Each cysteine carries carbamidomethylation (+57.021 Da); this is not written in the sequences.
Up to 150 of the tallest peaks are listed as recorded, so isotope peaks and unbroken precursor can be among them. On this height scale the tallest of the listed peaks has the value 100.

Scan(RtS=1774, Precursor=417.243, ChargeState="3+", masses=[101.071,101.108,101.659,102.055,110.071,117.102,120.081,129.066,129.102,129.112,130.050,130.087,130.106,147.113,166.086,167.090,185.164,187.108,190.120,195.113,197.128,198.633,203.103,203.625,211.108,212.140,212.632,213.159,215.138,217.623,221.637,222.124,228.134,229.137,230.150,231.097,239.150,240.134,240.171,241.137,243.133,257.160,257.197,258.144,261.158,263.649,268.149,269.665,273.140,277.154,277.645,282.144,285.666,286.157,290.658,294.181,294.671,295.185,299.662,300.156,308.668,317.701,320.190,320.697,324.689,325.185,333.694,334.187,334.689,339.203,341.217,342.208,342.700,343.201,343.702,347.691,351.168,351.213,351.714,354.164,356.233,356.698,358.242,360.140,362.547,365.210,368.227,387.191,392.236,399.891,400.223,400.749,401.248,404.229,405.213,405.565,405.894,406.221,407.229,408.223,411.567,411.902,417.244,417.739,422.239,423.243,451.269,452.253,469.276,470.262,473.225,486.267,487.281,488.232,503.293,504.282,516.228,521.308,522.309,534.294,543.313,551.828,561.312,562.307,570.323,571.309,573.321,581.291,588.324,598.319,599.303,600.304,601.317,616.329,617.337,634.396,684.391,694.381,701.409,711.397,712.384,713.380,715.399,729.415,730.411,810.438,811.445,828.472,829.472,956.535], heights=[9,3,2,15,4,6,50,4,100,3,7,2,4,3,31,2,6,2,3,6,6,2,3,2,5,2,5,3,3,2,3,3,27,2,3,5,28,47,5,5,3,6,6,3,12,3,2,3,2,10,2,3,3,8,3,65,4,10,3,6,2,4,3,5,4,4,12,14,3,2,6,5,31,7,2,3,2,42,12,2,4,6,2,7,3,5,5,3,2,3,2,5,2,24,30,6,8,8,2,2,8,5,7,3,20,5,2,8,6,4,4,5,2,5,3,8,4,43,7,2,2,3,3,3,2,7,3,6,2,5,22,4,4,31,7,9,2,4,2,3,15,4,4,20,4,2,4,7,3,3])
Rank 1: KKTEEIVQKF 0.99
Molecular formula: C57H96N14O17; Monoisotopic mass: 1248.7078 Da; Source protein: Peroxisomal carnitine O-octanoyltransferase (CROT, Q9UKG9); Protein positions: 49-58; Protein's organism: Homo sapiens; Residues whose order the peaks leave open: none
Peak identities:
166.086  y1
294.181  y2
422.239  y3
521.308  y4
261.158  y4^2
634.396  y5
317.701  y5^2
561.312  y9^2
257.197  b2
129.102  b2^2
358.242  b3
616.329  b5
308.668  b5^2
729.415  b6
365.210  b6^2
956.535  b8
277.154  y2-17
404.229  y3-18
405.213  y3-17
503.293  y4-18
504.282  y4-17
240.171  b2-17
341.217  b3-17
469.276  b4-18
470.262  b4-17
598.319  b5-18
599.303  b5-17
299.662  b5-18^2
300.156  b5-17^2
711.397  b6-18
712.384  b6-17
356.698  b6-17^2
101.108  a1
411.567  precursor-17^3
417.244  precursor^3
185.164  internal IV-28
203.103  internal TE-28
212.140  internal KT-18
213.159  internal IV
215.138  internal EI-28
228.134  internal VQ
230.150  internal KT
231.097  internal TE
243.133  internal EI
257.160  internal QK
360.140  internal TEE
473.225  internal TEEI
488.232  internal KTEE
101.071  imm Q
102.055  imm E
120.081  imm F
167.090  y1 M+1
229.137  internal VQ M+1
295.185  y2 M+1
411.902  precursor-17^3 M+1
423.243  y3 M+1
522.309  y4 M+1
600.304  b5-17 M+1
617.337  b5 M+1

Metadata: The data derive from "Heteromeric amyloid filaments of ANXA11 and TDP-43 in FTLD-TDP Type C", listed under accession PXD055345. organism=Homo sapiens. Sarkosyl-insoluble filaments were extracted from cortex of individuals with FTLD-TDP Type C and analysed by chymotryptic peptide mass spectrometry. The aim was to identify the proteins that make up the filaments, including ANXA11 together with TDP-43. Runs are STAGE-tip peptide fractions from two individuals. Sample details: material: prefrontal cortex, sarkosyl-insoluble filament extract; clinical group: FTLD-TDP type C; extract: sarkosyl-insoluble, chymotrypsin digest; fraction: 2. The sample was digested using chymotrypsin. Recorded with HCD fragmentation (instrument: Q Exactive Plus).